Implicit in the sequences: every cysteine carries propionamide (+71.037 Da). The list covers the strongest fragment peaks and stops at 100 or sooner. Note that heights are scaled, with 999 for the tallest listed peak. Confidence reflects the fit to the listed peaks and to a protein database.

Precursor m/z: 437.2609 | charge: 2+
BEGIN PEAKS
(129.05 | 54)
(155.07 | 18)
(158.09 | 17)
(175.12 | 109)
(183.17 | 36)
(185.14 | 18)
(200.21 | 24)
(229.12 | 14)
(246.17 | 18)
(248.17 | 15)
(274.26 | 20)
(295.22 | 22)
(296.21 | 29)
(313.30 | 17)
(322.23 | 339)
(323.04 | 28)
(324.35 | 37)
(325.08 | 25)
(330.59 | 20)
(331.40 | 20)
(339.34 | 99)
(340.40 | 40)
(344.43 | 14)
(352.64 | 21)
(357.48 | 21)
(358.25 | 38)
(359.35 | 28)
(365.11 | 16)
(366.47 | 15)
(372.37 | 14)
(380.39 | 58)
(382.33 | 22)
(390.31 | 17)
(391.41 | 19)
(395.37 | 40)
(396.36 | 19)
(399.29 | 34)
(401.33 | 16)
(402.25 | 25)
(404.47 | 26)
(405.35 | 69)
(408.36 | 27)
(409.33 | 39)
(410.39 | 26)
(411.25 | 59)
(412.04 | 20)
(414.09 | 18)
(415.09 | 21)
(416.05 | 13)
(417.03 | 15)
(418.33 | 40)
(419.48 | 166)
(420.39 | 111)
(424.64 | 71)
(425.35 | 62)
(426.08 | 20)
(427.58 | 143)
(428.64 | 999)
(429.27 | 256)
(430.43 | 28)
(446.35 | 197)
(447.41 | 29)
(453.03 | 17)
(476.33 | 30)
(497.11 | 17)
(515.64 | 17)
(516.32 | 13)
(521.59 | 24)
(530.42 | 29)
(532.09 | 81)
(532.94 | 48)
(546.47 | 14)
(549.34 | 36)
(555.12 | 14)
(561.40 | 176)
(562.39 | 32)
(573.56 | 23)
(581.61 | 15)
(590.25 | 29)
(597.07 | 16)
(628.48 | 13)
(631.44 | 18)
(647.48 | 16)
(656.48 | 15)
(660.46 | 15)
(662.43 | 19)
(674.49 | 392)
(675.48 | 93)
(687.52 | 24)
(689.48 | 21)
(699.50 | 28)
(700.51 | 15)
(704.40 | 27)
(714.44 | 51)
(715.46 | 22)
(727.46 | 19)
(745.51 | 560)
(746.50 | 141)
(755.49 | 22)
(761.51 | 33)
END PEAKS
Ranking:
1. KALDSIAR: firm, 99%
Modifications: none; Calculated mass: 872.5080 Da; Mass error: -0.8 ppm; Explained intensity: 48%; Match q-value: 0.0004; Stretches of unproven order: I6-A7
Assigned peaks:
mz,ion
175.12,y1+
183.17,b2-NH3+
200.21,b2+
295.22,b3-H2O+
296.21,b3-NH3+
359.35,y3+
428.64,prec-H2O++
446.35,y4+
447.41,y4+ M+1
561.40,y5+
562.39,y5+ M+1
674.49,y6+
675.48,y6+ M+1
699.50,b7+
700.51,b7+ M+1
745.51,y7+
746.50,y7+ M+1

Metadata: The sample: run type: fraction series; organism: Methanosaeta and Candidatus Velamenicoccus archaeovorus (enrichment culture); material: cells; medium: methanogenic medium with limonene as carbon source; extract: 10 000 S pellet (10kS cells); fraction: gel slice 04. Protease used: trypsin. Instrument and fragmentation method: LTQ Orbitrap Velos, CID. MS2 resolution: low (0.5 m/z tolerance).